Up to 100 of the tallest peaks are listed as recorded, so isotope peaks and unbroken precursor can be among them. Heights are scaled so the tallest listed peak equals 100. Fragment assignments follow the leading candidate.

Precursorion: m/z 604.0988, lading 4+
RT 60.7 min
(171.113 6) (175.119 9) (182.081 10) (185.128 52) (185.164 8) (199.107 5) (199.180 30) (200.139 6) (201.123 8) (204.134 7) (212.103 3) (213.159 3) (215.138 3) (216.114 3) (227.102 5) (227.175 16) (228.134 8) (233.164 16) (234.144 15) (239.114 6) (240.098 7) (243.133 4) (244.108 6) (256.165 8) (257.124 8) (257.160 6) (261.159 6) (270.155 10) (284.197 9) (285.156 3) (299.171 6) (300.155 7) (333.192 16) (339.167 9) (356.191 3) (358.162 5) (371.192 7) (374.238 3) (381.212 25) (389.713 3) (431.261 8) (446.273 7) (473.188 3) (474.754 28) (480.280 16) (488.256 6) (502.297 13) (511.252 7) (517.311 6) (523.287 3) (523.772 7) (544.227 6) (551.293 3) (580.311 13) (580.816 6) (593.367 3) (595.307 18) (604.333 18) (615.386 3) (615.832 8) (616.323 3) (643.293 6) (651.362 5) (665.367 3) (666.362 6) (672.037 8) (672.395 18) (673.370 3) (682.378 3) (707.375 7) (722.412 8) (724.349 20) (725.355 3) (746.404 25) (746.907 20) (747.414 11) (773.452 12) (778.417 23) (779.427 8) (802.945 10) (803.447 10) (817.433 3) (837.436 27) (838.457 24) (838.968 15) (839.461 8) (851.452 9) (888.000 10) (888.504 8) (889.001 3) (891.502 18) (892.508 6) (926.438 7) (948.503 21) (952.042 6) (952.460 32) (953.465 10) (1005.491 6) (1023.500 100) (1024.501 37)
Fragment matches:
m/z 333.192: y2
m/z 446.273: y3
m/z 517.311: y4
m/z 682.378: y11^2+
m/z 746.404: y13^2+
m/z 802.945: y14^2+
m/z 838.457: y15^2+
m/z 888.000: y16^2+
m/z 952.042: y17^2+
m/z 227.175: b2
m/z 284.197: b3
m/z 673.370: y11-18^2+
m/z 199.180: a2
m/z 746.907: y13^2+ 13C
m/z 747.414: y13^2+ 13C2
m/z 803.447: y14^2+ 13C
m/z 888.504: y16^2+ 13C
m/z 889.001: y16^2+ 13C2
Ranked matches:
  ILGVQQVAIGAVDREPLHALWK	99%
Elemental formula: C111H181N31O29
Calculated mass: 2412.3641 Da
Precursor error: +0.8 ppm
Cleavages seen: 11 of 21
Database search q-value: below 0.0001
Source protein: Uncharacterized protein (PTTT1_LOCUS7584, A0A8J9X0I8)

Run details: Organism(s): Phaeodactylum tricornutum. Sample details: material: cells. Digestion of the proteins employed trypsin. MS/MS acquired on Q Exactive Plus.